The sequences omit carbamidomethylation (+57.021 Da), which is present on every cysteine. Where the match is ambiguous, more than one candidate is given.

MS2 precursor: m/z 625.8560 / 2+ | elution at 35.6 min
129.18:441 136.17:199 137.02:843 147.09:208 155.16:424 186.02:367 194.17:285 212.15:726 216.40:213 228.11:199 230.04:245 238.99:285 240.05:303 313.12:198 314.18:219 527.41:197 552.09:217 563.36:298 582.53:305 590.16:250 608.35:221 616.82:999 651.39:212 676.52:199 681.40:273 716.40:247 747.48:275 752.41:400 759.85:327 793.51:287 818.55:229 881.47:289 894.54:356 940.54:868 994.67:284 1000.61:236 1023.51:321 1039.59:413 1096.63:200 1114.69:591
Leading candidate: K[+8.0142]GGPGSTLSFVGK[+8.0142]
ID confidence: very strong, 99%
Other candidates: none
PTMs: a heavy SILAC label on K1 and a heavy SILAC label on K13 | Molecular formula: C43[13C]12H91N11[15N]4O17 | Calculated monoisotopic mass: 1249.7001 Da | Mass error: -2.1 ppm | Share of listed intensity explained: 38% | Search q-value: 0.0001 | Protein: Telomerase RNA component interacting RNase (TRIR, Q9BQ61) | Protein's organism: Homo sapiens
Labelled peaks: 155.16 -> y1+; 212.15 -> y2+; 1000.61 -> y10+; 1114.69 -> y12+; 194.17 -> b2+; 793.51 -> b9+; 940.54 -> b10+; 1039.59 -> b11+; 1096.63 -> b12+; 527.41 -> y5-H2O+; 616.82 -> precursor-H2O++

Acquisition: The biological material was derived from Homo sapiens. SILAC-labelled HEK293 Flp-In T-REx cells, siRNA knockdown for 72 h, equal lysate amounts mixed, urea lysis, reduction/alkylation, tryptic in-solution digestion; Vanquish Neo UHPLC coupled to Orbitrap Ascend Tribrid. Conditions of this sample: strain: HEK293 Flp-In T-REx; material: whole cell lysate; medium: SILAC DMEM high glucose with 10% dialyzed FBS; time: 72 h after siRNA transfection; silac mix: TRABD siRNA versus non-targeting siRNA. The protease here was trypsin. Which instrument and fragmentation? Orbitrap Ascend and HCD. The fragment scans are low resolution (about ±0.5 m/z).